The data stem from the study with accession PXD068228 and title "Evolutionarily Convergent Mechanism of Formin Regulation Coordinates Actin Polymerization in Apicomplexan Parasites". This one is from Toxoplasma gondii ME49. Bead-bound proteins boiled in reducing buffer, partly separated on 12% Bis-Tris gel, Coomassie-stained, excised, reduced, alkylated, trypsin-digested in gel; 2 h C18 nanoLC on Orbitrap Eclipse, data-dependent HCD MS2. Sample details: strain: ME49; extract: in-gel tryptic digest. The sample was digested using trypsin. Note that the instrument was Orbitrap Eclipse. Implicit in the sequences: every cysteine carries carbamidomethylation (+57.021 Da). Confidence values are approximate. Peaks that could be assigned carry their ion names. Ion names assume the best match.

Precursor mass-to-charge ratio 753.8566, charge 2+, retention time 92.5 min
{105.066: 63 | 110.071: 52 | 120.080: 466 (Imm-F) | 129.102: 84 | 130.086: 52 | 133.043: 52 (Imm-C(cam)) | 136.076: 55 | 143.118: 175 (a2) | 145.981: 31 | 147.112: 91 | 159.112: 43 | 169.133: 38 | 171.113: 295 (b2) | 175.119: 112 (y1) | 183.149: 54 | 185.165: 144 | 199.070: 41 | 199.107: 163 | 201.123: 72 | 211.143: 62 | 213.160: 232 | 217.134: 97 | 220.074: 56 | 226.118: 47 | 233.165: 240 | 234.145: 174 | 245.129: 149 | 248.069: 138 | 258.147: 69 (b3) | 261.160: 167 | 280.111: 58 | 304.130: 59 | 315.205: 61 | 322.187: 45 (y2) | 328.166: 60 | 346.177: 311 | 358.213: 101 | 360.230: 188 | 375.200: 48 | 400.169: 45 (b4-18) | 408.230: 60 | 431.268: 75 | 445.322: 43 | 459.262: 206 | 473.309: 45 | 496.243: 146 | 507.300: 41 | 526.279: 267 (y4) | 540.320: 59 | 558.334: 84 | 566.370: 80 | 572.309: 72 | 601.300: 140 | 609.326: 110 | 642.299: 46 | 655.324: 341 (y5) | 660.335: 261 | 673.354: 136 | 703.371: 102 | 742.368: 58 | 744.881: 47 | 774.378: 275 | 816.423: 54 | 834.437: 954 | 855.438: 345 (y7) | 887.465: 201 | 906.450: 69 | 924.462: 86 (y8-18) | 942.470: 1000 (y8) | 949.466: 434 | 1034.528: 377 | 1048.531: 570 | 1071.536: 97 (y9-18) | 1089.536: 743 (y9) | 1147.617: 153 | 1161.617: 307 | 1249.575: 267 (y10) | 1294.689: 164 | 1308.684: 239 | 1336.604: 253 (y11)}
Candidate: GLSCFSTVEGFFR
Chance of being right: 99%
Elemental formula: C68H99N17O20S
Monoisotopic mass: 1505.6973 Da
Source protein: Eukaryotic initiation factor-4E, putative (TGME49_315150, A0A125YXR9)
Position in protein: 181-193
Measured neutral mass: 1505.699 Da
Order not fixed by the main ion series: G1-L2, T7-V8, G10-F11
Likely also present: TPFLVDPQLFDSK, 2+, precursor 753.90. Ions: y1 147.112, b2 199.107, y2 234.145, b3 346.177, b4 459.262, y4 496.243, b5 558.334, y5 609.326, b6 673.354, y7 834.437, y8 949.466, y9 1048.531, y10 1161.617, y11 1308.684